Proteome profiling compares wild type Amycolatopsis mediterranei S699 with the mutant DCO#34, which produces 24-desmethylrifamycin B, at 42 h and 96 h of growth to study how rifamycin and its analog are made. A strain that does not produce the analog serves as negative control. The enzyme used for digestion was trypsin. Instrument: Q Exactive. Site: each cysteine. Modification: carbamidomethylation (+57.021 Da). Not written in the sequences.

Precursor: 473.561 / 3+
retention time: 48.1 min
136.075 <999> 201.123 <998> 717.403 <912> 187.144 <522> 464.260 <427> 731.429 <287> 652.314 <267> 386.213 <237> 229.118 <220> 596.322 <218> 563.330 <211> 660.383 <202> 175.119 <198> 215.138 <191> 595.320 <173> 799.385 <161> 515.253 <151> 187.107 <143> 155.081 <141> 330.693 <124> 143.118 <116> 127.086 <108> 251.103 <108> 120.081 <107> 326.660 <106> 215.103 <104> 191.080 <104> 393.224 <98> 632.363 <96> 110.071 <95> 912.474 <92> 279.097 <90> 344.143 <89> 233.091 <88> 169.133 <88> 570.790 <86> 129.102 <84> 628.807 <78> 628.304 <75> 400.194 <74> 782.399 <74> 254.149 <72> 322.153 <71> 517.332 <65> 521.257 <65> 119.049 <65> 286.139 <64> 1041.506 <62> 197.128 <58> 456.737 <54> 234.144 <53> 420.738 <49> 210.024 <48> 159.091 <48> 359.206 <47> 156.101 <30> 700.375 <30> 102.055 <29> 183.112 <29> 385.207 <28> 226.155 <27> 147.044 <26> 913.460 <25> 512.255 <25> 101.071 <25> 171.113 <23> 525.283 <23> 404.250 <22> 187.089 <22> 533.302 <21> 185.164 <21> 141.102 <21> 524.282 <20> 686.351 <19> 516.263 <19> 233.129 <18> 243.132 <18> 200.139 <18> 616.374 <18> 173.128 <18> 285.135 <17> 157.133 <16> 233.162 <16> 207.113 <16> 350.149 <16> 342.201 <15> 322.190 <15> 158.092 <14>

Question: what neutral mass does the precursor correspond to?
The neutral mass is 1417.661 Da, from (m/z − 1.00728) × 3.

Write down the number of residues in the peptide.
11 amino acid residues.

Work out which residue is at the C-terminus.
It is arginine (R).

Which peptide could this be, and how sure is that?
YDVELFHEPNR, probability 0.99

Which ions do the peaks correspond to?
- 175.12: y_1
- 386.21: y_3
- 515.25: y_4
- 652.31: y_5
- 326.66: y_5^2
- 799.39: y_6
- 400.19: y_6^2
- 912.47: y_7
- 456.74: y_7^2
- 1041.51: y_8
- 521.26: y_8^2
- 570.79: y_9^2
- 628.30: y_10^2
- 279.10: b_2
- 158.09: y_1-17
- 512.26: y_8-18^2
- 251.10: a_2
- 342.20: internal VEL
- 344.14: internal DVE
- 102.06: E immonium
- 110.07: H immonium
- 120.08: F immonium
- 136.08: Y immonium
- 628.81: y_10^2 iso1
Looks chimeric with: TLVDLGISK (2+), giving b_2 215.14, y_2 234.14, y_4 404.25, y_5 517.33, y_6 632.36, y_7 731.43